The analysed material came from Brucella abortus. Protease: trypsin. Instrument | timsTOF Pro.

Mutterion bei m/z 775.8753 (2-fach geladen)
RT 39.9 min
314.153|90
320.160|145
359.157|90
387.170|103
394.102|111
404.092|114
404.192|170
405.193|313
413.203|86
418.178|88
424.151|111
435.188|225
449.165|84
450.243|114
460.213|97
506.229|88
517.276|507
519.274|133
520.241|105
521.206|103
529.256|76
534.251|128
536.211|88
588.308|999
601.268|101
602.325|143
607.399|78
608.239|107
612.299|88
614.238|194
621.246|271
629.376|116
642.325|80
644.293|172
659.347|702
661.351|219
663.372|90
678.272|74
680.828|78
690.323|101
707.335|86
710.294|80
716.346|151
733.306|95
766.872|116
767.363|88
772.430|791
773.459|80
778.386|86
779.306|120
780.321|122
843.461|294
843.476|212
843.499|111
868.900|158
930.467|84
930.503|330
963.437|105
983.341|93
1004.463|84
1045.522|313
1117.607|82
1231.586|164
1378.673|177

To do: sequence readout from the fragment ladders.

The precursor appears at m/z 775.8753 with charge 2+; its neutral mass is 1549.736 Da.

y series, C-terminal residue first, counted from water plus a proton (19.018):
y 404.192: +385.174 = a gap that this step does not resolve
y 517.276: +113.084 = L/I
y 588.308: +71.032 = A
y 659.347: +71.039 = A
y 772.430: +113.083 = L/I
y 843.476: +71.046 = A
y 930.503: +87.027 = S
y 1045.522: +115.019 = D
y 1231.586: +186.064 = possibly W, or A + D, or E + G (order not shown)
y 1378.673: +147.087 = F
MH+ minus the last y ion: 172.07 = possibly A + T (order not shown)

Reading the b ions from the N-terminus, with a proton (1.007) as the start:
b 320.160: +319.153 = possibly R + Y (order not shown)
b 435.188: +115.028 = D
b 506.229: +71.041 = A
b 621.246: +115.017 = D
b 779.306: +158.060 = possibly A + S, or G + T (order not shown)
b 963.437: +184.131 = possibly A + L/I (order not shown)

Partial sequence: [gap 172.07]FDADSALAAL[gap 385.174]. Mass does not tell L from I, so L stands for either.

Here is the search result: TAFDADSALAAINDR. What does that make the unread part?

- TA: calculated 172.085, observed 172.07
- NDR: calculated 385.171, observed 385.174
Peptide mass: 1549.737 Da (calculated).

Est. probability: 0.99
Peak annotations:
b3	320.160
y3-17	387.170
y3	404.192
b4	435.188
int FDAD	449.165
b5	506.229
y4	517.276
y5	588.308
b6	621.246
y6-17	642.325
y6	659.347
y13-18^2	680.828
y14-18^2	716.346
prec-18^2	766.872
prec-17^2	767.363
y7	772.430
b8	779.306
y8	843.476
y9	930.503
b10	963.437
y10	1045.522
y12	1231.586
y13	1378.673